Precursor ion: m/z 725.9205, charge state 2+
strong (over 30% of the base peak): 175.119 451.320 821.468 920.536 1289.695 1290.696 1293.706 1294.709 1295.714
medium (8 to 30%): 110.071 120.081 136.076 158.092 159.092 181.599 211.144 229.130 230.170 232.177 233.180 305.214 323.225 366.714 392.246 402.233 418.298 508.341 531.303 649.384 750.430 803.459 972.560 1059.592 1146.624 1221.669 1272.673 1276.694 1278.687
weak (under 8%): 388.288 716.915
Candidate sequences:
#1 [+304.2071]-SSGLTAVWVAR (confidence 0.99)
Elemental formula: C59[13C]7H108N16[15N]2O18
Theoretical neutral mass: 1449.8265 Da
Cleavages seen: 7 of 10
Organism: Mus musculus
Precursor neutral mass: 1449.826 Da
Annotation: 158.092: y1-NH3; 159.092: immonium W; 175.119: y1; 229.130: y2-NH3; 305.214: cleaved tag; 392.246: b1; 531.303: y4; 649.384: b4; 716.915: parent-H2O++; 750.430: b5; 803.459: b6-H2O; 821.468: b6; 920.536: b7; 972.560: y9; 1059.592: y10

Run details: The origin of the sample is Mus musculus. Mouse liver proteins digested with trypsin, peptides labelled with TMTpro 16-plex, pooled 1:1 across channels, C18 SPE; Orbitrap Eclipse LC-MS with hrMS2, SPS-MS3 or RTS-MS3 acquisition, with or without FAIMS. Conditions of this sample: material: liver; mixed channels: liver from 8 mouse strains (129S1/SvImJ, A/J, C57BL/6J, CAST/EiJ, NOD/ShiLtJ, NZO/HlLtJ, PWK/PhJ, WSB/EiJ). enzyme=trypsin. Instrument and fragmentation method: Orbitrap Eclipse, HCD.